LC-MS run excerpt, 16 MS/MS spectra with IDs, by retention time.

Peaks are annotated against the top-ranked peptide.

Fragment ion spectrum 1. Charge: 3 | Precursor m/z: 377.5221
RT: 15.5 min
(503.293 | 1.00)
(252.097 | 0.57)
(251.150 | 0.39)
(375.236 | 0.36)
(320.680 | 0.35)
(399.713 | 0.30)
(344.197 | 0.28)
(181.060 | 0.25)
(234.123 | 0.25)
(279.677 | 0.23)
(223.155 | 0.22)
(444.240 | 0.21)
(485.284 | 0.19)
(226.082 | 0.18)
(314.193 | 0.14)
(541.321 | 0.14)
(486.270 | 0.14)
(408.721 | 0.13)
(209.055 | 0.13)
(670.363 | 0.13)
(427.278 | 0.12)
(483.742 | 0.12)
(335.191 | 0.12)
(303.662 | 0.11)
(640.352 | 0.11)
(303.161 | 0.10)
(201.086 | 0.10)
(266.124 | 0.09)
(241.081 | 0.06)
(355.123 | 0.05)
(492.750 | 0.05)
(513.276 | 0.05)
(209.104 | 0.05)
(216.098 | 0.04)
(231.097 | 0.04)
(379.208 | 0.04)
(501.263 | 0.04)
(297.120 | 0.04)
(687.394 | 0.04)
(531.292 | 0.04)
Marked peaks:
279.677 → y4++
687.394 → y5 +E
344.197 → y5++
408.721 → y6++ +E
444.240 → y7++ +A
501.263 → y8++ +N
314.193 → y2-NH3
427.278 → y3-NH3
541.321 → y4-NH3
670.363 → y5-NH3
335.191 → y5-H2O++
399.713 → y6-H2O++
492.750 → y8-NH3++
226.082 → b2-H2O
297.120 → b3-H2O
216.098 → a2
513.276 → int. ENLR
Assignment: ENAEENLRR (very strong, 99%)

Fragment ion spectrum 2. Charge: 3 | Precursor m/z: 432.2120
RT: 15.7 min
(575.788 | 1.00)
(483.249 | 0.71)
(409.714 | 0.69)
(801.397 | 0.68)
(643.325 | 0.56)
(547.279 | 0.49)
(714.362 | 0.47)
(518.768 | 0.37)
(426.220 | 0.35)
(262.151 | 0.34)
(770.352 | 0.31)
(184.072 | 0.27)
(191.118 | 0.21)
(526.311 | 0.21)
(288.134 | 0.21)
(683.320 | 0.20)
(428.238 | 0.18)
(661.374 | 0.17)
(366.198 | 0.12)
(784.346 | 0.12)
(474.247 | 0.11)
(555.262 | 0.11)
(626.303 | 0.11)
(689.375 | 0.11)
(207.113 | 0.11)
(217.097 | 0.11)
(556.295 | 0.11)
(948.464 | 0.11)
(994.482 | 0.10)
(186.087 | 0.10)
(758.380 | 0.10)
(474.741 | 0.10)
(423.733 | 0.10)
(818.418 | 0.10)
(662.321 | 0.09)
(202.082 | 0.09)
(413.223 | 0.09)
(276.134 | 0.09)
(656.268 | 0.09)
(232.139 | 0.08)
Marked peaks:
366.198 → y6++
818.418 → y7 +S
409.714 → y7++
483.249 → y8++ +F
518.768 → y9++ +A
547.279 → y10++ +G
575.788 → y11++ +G
202.082 → b3 +GSG
428.238 → y3-NH3
556.295 → y4-NH3
643.325 → y5-NH3
714.362 → y6-NH3
801.397 → y7-NH3
948.464 → y8-NH3
474.247 → y8-H2O++
474.741 → y8-NH3++
184.072 → b3-H2O
186.087 → int. GGA
276.134 → int. GAF
Assignment: GSGGAFSASQNRR (very strong, 99%)

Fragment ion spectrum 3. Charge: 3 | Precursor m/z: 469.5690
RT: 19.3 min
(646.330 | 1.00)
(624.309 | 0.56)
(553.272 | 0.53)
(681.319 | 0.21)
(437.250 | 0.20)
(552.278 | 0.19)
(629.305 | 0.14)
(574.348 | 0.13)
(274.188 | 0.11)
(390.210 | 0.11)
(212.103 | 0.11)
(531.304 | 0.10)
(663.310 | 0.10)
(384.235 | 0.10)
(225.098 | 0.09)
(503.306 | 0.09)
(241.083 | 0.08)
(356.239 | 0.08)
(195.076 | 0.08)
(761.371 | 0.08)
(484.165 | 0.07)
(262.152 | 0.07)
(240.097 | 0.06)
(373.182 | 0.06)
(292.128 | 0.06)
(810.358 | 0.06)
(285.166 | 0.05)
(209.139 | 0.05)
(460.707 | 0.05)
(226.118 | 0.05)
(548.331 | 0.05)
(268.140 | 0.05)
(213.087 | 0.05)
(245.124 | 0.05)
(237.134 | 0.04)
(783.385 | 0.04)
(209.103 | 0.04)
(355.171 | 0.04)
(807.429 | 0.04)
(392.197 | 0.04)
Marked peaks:
262.152 → y2 +SR
390.210 → y3 +Q
553.272 → y4 +Y
624.309 → y5 +A
761.371 → y6 +H
285.166 → b2 +RQ
384.235 → b3 +V
531.304 → b4 +F
646.330 → b5 +D
783.385 → b6 +H
392.197 → b6++
245.124 → y2-NH3
373.182 → y3-NH3
268.140 → b2-NH3
629.305 → b5-NH3
356.239 → a3
503.306 → a4
209.103 → int. HA
292.128 → int. YQ
Assignment: RQVFDHAYQSR (very strong, 99%)
Likely interfering peptide: QEEDYVR (2+, m/z 469.71): y2 274.188, y3 437.250, y4 552.278, y5 681.319, y6 810.358

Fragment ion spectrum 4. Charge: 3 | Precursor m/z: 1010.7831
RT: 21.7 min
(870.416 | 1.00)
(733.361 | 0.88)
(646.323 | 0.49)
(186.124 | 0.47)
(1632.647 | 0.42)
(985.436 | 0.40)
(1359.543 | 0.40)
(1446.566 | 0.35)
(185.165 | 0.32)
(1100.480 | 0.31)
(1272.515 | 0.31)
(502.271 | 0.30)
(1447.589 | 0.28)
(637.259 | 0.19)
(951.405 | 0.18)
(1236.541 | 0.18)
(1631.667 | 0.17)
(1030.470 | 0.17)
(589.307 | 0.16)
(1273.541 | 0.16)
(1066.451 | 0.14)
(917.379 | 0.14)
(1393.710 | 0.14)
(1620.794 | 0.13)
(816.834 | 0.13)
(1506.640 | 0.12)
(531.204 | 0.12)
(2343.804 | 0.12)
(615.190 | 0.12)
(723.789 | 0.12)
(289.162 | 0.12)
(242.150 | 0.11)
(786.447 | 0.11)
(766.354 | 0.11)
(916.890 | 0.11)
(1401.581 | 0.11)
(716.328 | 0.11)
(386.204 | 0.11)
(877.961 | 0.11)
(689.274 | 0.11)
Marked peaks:
289.162 → y2 +NR
502.271 → y5 +GGV
589.307 → y6 +S
646.323 → y7 +G
733.361 → y8 +S
870.416 → y9 +H
985.436 → y10 +D
1100.480 → y11 +D
1272.515 → y13 +GD
1359.543 → y14 +S
1446.566 → y15 +S
723.789 → y15++
1631.667 → y17 +GQ
951.405 → y20++ +AAQ
1030.470 → b10
716.328 → y8-NH3
185.165 → a2
186.124 → int. GK
242.150 → int. VAA
Assignment: VLGKDDDASEVAAQGQSSGDDDHSGSGGVNR (strong, 90%)

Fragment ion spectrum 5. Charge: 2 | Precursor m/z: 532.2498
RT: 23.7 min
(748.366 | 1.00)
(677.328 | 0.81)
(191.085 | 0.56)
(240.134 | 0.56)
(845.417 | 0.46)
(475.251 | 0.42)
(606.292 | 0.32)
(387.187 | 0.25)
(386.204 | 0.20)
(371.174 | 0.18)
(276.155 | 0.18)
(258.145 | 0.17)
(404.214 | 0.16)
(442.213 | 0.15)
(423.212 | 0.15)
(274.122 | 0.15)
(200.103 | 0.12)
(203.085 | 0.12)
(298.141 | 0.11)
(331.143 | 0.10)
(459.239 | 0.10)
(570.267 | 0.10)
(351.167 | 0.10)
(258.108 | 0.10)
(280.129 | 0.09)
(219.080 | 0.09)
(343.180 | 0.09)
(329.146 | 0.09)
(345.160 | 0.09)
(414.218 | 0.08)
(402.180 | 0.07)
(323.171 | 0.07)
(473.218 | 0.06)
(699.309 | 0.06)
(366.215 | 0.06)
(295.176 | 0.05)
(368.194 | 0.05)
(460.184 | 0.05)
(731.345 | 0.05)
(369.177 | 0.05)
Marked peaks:
276.155 → y2 +EK
404.214 → y3 +Q
475.251 → y4 +A
606.292 → y5 +M
677.328 → y6 +A
748.366 → y7 +A
845.417 → y8 +P
423.212 → y8++
219.080 → b2 +SM
258.145 → y2-H2O
386.204 → y3-H2O
387.187 → y3-NH3
731.345 → y7-NH3
191.085 → a2
200.103 → int. AQ
203.085 → int. AM
240.134 → int. PAA
258.108 → int. QE
274.122 → int. AAM
329.146 → int. AQE
331.143 → int. MAQ
345.160 → int. AAMA
371.174 → int. MPAA
402.180 → int. AMAQ
442.213 → int. PAAMA
460.184 → int. MAQE
570.267 → int. PAAMAQ
Assignment: SMPAAMAQEK (very strong, 99%)

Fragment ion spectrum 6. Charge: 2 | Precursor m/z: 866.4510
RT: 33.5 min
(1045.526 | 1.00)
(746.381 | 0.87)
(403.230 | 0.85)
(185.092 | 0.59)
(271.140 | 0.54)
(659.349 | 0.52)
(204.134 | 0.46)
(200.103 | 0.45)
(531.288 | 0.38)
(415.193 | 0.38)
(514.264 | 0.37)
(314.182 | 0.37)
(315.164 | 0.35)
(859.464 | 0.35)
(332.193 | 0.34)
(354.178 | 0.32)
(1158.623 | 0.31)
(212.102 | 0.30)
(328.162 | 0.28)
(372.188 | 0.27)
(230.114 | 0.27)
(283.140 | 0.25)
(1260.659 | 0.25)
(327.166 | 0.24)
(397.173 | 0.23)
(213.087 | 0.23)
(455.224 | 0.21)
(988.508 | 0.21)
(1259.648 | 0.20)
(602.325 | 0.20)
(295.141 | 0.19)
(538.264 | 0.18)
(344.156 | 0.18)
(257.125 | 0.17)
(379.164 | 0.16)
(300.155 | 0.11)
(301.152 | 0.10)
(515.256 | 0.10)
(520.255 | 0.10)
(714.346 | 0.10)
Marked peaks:
204.134 → y2 +GK
332.193 → y3 +Q
403.230 → y4 +A
531.288 → y5 +Q
602.325 → y6 +A
659.349 → y7 +G
746.381 → y8 +S
859.464 → y9 +I
988.508 → y10 +E
1045.526 → y11 +G
1259.648 → y13 +TL
271.140 → b3 +AAQ
372.188 → b4 +T
314.182 → y3-H2O
315.164 → y3-NH3
514.264 → y5-NH3
354.178 → b4-H2O
455.224 → b5-H2O
200.103 → int. AQ
212.102 → int. QT-H2O
230.114 → int. QT
257.125 → int. GAQ
283.140 → int. AQT-H2O
300.155 → int. LGE
301.152 → int. AQT
328.162 → int. QAQ
344.156 → int. SGAQ
1260.659 → y13 isotope
Assignment: AAQTTTLGEISGAQAQGK (very strong, 99%)

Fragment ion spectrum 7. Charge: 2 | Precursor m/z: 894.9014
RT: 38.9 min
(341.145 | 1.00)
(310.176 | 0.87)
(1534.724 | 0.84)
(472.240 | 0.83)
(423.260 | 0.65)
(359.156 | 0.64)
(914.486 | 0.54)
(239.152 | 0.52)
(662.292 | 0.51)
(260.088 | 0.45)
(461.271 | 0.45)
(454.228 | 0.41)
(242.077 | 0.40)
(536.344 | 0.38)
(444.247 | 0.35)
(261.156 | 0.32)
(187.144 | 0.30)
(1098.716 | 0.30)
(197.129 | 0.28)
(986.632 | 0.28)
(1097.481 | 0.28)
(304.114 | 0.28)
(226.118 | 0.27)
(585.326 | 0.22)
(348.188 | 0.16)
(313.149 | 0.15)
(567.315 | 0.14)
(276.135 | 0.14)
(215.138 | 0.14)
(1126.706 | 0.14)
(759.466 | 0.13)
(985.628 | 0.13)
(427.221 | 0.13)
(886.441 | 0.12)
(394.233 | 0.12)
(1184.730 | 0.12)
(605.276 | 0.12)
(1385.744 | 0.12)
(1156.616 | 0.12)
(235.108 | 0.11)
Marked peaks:
261.156 → y2 +NK
461.271 → y4 +SL
1097.481 → y9
215.138 → b2 +IT
444.247 → y4-NH3
197.129 → b2-H2O
187.144 → a2
Assignment: ITSDFQDDNYESLNK (strong, 90%)

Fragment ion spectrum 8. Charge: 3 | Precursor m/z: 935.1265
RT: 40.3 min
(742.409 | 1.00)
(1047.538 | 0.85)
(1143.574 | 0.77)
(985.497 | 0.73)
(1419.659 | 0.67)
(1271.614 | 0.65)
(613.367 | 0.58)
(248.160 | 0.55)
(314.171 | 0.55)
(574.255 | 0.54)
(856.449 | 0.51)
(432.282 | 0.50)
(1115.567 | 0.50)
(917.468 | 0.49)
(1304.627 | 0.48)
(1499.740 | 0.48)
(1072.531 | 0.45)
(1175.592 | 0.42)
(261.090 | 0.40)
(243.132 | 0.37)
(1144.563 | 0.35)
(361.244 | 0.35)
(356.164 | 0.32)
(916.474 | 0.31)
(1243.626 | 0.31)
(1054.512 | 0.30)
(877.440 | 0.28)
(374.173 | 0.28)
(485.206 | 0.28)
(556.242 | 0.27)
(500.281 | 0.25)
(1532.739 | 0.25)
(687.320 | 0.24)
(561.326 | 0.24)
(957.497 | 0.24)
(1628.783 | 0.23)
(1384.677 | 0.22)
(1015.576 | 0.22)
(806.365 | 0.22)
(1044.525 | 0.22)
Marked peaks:
248.160 → y2 +TK
877.440 → y7
1047.538 → y9 +IG
1175.592 → y10 +Q
1304.627 → y11 +E
1419.659 → y12 +D
1532.739 → y13 +L
500.281 → b4
613.367 → b5 +L
742.409 → b6 +E
856.449 → b7 +N
985.497 → b8 +E
1072.531 → b9 +S
1143.574 → b10 +A
1271.614 → b11 +Q
1499.740 → b13 +LD
1628.783 → b14 +E
1054.512 → b9-H2O
806.365 → b14-NH3++
957.497 → a8
1044.525 → a9
1115.567 → a10
1243.626 → a11
243.132 → int. IE
Assignment: RIETLENESAQLDEQIGSQREETK (very strong, 99%)

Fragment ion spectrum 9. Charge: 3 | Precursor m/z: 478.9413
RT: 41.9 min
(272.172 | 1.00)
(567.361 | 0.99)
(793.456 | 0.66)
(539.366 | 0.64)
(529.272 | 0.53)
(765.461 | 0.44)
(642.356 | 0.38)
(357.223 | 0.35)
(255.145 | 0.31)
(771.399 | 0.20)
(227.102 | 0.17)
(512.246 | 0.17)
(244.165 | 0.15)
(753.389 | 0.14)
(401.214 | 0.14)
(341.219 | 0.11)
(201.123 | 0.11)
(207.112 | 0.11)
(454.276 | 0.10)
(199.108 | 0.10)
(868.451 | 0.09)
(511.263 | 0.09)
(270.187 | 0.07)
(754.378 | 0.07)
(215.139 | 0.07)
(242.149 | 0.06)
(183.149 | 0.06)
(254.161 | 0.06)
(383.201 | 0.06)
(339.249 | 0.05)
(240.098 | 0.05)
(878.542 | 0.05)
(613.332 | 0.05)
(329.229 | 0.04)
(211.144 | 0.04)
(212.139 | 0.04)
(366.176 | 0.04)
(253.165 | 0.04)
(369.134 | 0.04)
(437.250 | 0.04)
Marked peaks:
272.172 → y2 +PR
401.214 → y3 +E
529.272 → y4 +Q
642.356 → y5 +L
771.399 → y6 +E
868.451 → y7 +P
201.123 → b2 +SL
357.223 → b3 +R
454.276 → b4 +P
567.361 → b5 +L
793.456 → b7 +PE
254.161 → y2-H2O
255.145 → y2-NH3
383.201 → y3-H2O
511.263 → y4-H2O
512.246 → y4-NH3
753.389 → y6-H2O
754.378 → y6-NH3
437.250 → b4-NH3
329.229 → a3
539.366 → a5
765.461 → a7
183.149 → int. PL-CO
199.108 → int. PE-CO
211.144 → int. PL
227.102 → int. PE
242.149 → int. LQ
Assignment: SLRPLPELQEPR (very strong, 99%)

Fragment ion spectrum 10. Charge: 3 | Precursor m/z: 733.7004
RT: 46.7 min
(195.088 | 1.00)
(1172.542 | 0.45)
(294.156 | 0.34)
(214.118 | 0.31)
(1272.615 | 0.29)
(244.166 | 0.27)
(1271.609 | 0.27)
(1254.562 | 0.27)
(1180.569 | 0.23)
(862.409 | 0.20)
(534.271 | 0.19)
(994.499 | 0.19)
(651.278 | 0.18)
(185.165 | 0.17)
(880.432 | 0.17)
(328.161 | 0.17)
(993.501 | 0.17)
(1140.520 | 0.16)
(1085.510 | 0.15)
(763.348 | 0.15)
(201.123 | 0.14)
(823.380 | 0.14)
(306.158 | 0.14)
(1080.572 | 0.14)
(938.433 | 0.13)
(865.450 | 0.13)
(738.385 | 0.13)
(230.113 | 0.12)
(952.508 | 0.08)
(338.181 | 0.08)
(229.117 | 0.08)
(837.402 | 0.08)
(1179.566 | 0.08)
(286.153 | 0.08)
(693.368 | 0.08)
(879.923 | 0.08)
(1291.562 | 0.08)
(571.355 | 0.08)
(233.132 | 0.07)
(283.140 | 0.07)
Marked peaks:
306.158 → y2 +MR
651.278 → y5 +SEE
823.380 → y14++
879.923 → y15++ +L
993.501 → y17++ +NL
214.118 → b2 +VN
328.161 → b3 +N
1291.562 → y11-NH3
Assignment: VNNLLSHIAIRDSDSEEMR (strong, 90%)

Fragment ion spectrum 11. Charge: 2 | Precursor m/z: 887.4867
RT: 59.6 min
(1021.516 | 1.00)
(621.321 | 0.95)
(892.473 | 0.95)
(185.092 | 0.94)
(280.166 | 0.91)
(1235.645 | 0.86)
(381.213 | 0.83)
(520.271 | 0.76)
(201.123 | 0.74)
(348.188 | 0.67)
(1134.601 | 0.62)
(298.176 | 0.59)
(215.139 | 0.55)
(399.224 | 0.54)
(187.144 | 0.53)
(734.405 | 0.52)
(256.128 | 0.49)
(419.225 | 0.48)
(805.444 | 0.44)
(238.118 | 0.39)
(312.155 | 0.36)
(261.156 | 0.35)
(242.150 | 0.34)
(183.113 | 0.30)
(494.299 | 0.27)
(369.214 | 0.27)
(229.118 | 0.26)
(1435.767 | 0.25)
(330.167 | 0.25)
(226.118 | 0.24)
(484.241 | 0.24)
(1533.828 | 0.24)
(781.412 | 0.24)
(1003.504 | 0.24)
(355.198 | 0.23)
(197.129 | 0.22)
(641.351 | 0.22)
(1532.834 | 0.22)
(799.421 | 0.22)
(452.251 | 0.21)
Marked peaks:
261.156 → y2 +NK
348.188 → y3 +S
419.225 → y4 +A
520.271 → y5 +T
621.321 → y6 +T
734.405 → y7 +L
805.444 → y8 +A
892.473 → y9 +S
1021.516 → y10 +E
1134.601 → y11 +L
1235.645 → y12 +T
1435.767 → y14 +SL
242.150 → b3 +AVA
1003.504 → y10-H2O
183.113 → int. SL-H2O
185.092 → int. PS
187.144 → int. LT-CO
197.129 → int. LT-H2O
201.123 → int. SL
215.139 → int. LT
238.118 → int. APS-H2O
256.128 → int. APS
280.166 → int. PSL-H2O
298.176 → int. PSL
312.155 → int. LES-H2O
330.167 → int. LES
355.198 → int. VAPS
369.214 → int. APSL
399.224 → int. PSLT
641.351 → int. PSLTLE
Assignment: AVAPSLTLESALTTASNK (very strong, 99%)

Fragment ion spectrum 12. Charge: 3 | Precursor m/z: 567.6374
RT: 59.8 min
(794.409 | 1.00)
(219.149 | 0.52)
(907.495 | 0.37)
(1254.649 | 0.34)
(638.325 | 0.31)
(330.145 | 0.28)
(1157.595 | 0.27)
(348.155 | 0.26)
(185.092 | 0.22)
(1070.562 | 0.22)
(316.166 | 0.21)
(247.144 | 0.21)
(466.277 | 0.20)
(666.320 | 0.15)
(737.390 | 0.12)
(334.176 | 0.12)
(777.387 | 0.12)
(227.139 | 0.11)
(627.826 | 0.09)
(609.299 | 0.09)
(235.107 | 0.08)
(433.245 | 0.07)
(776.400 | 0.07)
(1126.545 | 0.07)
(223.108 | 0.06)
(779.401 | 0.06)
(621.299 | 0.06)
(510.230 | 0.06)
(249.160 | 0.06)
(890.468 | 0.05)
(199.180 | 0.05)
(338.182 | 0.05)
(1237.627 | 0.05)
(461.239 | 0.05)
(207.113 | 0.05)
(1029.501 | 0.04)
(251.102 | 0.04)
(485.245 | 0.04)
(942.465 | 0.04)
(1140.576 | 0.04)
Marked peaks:
466.277 → y3 +RYK
638.325 → y5 +GD
737.390 → y6 +V
1070.562 → y9 +YLG
1157.595 → y10 +S
1254.649 → y11 +P
627.826 → y11++
247.144 → b2 +VF
334.176 → b3 +S
794.409 → b7
907.495 → b8 +L
621.299 → y5-NH3
777.387 → y7-NH3
890.468 → y8-NH3
1140.576 → y10-NH3
1237.627 → y11-NH3
316.166 → b3-H2O
776.400 → b7-H2O
219.149 → a2
185.092 → int. PS
207.113 → int. FS-CO
223.108 → int. SY-CO
235.107 → int. FS
251.102 → int. SY
330.145 → int. PSY-H2O
348.155 → int. PSY
433.245 → int. YLGV
461.239 → int. IPSY
Assignment: VFSIPSYLGVGDRYK (very strong, 99%)

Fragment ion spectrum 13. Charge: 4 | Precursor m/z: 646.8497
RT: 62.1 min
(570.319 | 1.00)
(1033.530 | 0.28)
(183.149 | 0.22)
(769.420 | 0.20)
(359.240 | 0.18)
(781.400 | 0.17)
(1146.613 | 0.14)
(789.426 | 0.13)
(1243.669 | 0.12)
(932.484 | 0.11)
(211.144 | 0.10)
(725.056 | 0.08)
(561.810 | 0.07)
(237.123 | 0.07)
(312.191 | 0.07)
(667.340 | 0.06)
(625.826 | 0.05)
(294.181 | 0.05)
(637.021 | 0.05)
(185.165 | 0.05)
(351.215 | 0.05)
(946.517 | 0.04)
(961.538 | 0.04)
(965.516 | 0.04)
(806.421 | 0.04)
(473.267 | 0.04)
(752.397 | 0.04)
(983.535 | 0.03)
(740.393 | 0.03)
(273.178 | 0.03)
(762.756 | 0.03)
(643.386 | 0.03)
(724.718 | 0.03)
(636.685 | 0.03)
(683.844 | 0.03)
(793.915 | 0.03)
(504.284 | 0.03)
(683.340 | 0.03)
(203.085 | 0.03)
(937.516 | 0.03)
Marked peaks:
359.240 → y3 +LAR
789.426 → y7
473.267 → y8++ +R
570.319 → y10++ +PP
636.685 → y17+++
724.718 → y19+++ +TY
203.085 → b2 +MA
561.810 → y10-NH3++
294.181 → int. PLT-H2O
312.191 → int. PLT
351.215 → int. PPR
637.021 → y17+++ isotope
Assignment: MAPLTYPTVSLRDPPRPFADLAR (strong, 90%)

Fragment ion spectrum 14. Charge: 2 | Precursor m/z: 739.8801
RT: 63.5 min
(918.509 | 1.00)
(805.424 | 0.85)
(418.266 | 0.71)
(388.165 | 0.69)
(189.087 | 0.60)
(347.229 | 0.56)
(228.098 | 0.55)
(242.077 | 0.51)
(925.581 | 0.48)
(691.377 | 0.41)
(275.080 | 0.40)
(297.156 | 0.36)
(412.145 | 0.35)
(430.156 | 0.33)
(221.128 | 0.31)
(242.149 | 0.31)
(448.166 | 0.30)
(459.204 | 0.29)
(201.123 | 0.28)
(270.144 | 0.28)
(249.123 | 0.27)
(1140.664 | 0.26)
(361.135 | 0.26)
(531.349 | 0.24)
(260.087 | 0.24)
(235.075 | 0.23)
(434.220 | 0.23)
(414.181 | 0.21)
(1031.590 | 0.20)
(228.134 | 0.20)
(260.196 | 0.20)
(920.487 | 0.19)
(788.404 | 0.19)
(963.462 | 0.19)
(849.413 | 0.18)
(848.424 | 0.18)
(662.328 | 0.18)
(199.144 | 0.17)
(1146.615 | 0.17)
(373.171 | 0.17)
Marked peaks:
260.196 → y2 +IK
347.229 → y3 +S
418.266 → y4 +A
531.349 → y5 +I
691.377 → y6 +C[+57.0215]
805.424 → y7 +N
918.509 → y8 +L
1031.590 → y9 +I
1146.615 → y10 +D
189.087 → b2 +ST
448.166 → b5 +GSD
788.404 → y7-NH3
228.098 → b3-H2O
430.156 → b5-H2O
201.123 → int. SI
228.134 → int. LN
242.077 → int. GSD-H2O
260.087 → int. GSD
275.080 → int. NC[+57.0215]
361.135 → int. TGSD
373.171 → int. GSDI
388.165 → int. LNC[+57.0215]
459.204 → int. NC[+57.0215]IA
Assignment: STGSDILNC[+57.0215]IASIK (very strong, 99%)

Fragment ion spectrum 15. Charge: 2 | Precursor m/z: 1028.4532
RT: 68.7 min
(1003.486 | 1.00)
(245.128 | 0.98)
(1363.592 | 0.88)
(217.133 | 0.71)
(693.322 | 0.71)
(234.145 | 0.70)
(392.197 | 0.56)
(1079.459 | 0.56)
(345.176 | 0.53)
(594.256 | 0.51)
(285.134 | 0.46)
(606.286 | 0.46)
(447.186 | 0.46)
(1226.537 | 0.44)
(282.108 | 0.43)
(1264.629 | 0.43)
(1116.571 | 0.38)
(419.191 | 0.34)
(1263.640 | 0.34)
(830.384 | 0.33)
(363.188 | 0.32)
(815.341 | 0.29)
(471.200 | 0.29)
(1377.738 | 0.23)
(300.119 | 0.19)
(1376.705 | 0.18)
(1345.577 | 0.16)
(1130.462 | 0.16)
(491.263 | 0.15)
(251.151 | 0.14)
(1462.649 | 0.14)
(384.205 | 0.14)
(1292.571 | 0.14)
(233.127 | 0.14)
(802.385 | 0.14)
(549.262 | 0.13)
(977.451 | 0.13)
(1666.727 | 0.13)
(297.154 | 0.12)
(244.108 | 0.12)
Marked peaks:
234.145 → y2 +SK
363.188 → y3 +E
549.262 → y4 +W
606.286 → y5 +G
1079.459 → y10
1226.537 → y11 +F
1462.649 → y13 +VH
300.119 → b3 +DSP
447.186 → b4 +F
594.256 → b5 +F
693.322 → b6 +V
830.384 → b7 +H
977.451 → b8 +F
1292.571 → b11 +ADE
1363.592 → b12 +A
345.176 → y3-H2O
282.108 → b3-H2O
1345.577 → b12-H2O
419.191 → a4
802.385 → a7
217.133 → int. PF-CO
244.108 → int. GW
245.128 → int. PF
285.134 → int. HF
384.205 → int. FVH
392.197 → int. PFF
471.200 → int. HFAD
491.263 → int. PFFV
Assignment: DSPFFVHFADEASGWESK (strong, 90%)

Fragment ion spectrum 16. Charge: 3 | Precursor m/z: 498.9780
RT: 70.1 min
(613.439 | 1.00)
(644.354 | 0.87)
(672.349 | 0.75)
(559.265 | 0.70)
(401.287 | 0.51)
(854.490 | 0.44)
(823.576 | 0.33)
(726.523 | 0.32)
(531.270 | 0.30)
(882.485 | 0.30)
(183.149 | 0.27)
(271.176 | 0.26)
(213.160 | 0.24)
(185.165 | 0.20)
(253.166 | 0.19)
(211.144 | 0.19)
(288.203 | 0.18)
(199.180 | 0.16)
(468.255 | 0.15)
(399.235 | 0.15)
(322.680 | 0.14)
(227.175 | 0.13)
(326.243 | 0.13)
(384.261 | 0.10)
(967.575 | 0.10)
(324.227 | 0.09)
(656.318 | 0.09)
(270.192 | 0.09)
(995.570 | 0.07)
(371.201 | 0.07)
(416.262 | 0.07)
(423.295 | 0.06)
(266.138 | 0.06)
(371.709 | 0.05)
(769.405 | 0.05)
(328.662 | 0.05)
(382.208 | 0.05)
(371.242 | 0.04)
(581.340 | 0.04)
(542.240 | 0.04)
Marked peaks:
288.203 → y2 +IR
401.287 → y3 +I
613.439 → y5 +LV
726.523 → y6 +L
823.576 → y7 +P
270.192 → b2 +LR
399.235 → b3 +E
559.265 → b4 +C[+57.0215]
672.349 → b5 +L
769.405 → b6 +P
882.485 → b7 +L
995.570 → b8 +L
271.176 → y2-NH3
384.261 → y3-NH3
253.166 → b2-NH3
382.208 → b3-NH3
542.240 → b4-NH3
371.242 → a3
531.270 → a4
644.354 → a5
854.490 → a7
967.575 → a8
183.149 → int. LP-CO
185.165 → int. LV-CO
199.180 → int. LL-CO
211.144 → int. LP
213.160 → int. LV
227.175 → int. LL
324.227 → int. LPL
326.243 → int. LLV
423.295 → int. PLLV
Assignment: LREC[+57.0215]LPLLVIIR (very strong, 99%)

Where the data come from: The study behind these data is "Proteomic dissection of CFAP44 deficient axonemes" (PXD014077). Taxonomy: Leishmania mexicana MHOM/GT/2001/U1103. Experimental condition: strain: MHOM/GT/2001/U1103 Cas9 T7; material: flagellar skeletons (axonemes) of promastigotes; genotype: parental (Cas9 T7); extract: detergent- and salt-insoluble flagellar skeleton fraction. Protease for the digest: trypsin. Peptides were fragmented with HCD and the spectra were recorded on Q Exactive.